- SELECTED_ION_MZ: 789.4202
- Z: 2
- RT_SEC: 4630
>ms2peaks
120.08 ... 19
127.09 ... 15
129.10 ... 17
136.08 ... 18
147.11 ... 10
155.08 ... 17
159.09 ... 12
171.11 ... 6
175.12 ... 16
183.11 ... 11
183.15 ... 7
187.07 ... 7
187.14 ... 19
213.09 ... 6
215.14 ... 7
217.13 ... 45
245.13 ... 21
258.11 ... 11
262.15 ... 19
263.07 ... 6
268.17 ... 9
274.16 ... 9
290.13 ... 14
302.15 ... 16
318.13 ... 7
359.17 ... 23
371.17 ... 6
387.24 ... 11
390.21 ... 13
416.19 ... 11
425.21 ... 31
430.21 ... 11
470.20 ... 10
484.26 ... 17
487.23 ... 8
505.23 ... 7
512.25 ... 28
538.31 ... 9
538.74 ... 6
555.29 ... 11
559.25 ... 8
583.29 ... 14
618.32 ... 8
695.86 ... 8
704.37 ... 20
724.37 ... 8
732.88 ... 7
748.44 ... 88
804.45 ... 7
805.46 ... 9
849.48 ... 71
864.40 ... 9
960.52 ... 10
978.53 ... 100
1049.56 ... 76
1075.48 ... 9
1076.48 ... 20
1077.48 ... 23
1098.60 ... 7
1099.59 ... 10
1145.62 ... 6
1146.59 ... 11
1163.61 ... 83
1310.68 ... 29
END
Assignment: IGPFNAETPLIYSR (prob. 0.99)
Calculated mass: 1576.8249 Da
Share of listed intensity explained: 71%
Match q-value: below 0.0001
From protein: C1q domain-containing protein (LOC127369262, A0A8C4H1B5)
Residues: 189-202
Order not fixed by the main ion series: P9-I11
Annotation:
175.12: y(1)
262.15: y(2)
425.21: y(3)
748.44: y(6)
849.48: y(7)
978.53: y(8)
1049.56: y(9)
1163.61: y(10)
1310.68: y(11)
704.37: y(12) 2+
732.88: y(13) 2+
171.11: b(2)
268.17: b(3)
960.52: y(8)-H2O
1146.59: y(10)-NH3
695.86: y(12)-NH3 2+
724.37: y(13)-NH3 2+
512.25: b(5)-NH3
583.29: b(6)-NH3
127.09: GP-CO internal
155.08: GP internal
217.13: PF-CO internal
245.13: PF internal
302.15: GPF internal
359.17: PFN internal
416.19: GPFN internal
430.21: PFNA internal
559.25: PFNAE internal
120.08: immonium F
136.08: immonium Y

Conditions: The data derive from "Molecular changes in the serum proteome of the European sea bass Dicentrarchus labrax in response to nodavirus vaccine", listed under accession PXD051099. The sample comes from Dicentrarchus labrax. Sample details: material: blood serum. Proteolytic enzyme: trypsin. What were the spectra measured on? Orbitrap Exploris 480.